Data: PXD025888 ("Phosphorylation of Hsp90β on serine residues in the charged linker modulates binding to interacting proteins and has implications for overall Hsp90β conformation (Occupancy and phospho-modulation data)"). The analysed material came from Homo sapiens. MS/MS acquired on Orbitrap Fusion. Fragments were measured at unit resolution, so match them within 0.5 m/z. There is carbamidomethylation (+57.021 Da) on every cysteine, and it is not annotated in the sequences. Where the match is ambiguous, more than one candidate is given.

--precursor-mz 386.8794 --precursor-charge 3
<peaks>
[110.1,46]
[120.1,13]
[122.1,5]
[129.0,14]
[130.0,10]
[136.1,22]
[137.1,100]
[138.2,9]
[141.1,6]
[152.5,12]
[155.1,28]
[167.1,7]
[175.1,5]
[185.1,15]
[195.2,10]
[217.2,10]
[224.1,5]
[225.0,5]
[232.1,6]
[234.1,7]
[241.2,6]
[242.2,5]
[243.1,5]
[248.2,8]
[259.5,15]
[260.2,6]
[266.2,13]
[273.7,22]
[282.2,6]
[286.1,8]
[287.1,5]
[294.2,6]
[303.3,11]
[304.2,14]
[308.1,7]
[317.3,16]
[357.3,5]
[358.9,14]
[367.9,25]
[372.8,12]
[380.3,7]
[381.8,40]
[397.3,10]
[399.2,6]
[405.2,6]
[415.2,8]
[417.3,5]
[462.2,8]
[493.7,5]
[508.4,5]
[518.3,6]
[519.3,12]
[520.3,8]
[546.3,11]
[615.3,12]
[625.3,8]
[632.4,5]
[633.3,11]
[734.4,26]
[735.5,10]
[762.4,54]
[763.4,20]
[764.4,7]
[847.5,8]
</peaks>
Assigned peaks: 155.1 -> y1, 397.3 -> y3, 304.2 -> b2, 152.5 -> b2++, 417.3 -> b3, 546.3 -> b4, 273.7 -> b4++, 633.3 -> b5, 317.3 -> b5++, 762.4 -> b6, 381.8 -> b6++, 137.1 -> y1-H2O, 266.2 -> y2-H2O, 286.1 -> b2-H2O, 399.2 -> b3-H2O, 615.3 -> b5-H2O, 372.8 -> b6-H2O++, 110.1 -> immonium H, 763.4 -> b6 13C
Putative peptide: HR[Label:13C(6)15N(4)]IESELEK[Label:13C(6)15N(2)]
Confidence in the match: high
Molecular formula: C36[13C]12H81N9[15N]6O17; Calculated monoisotopic mass: 1157.6160 Da; Precursor error: +0.4 ppm; Share of listed intensity explained: 52%; Bond coverage: 6 of 8; From protein: IQ motif and SEC7 domain-containing protein 1 (IQSEC1, Q6DN90); Taxon: Homo sapiens; Neutral mass: 1157.616 Da; Order taken from the database: H1-R2, L7-E8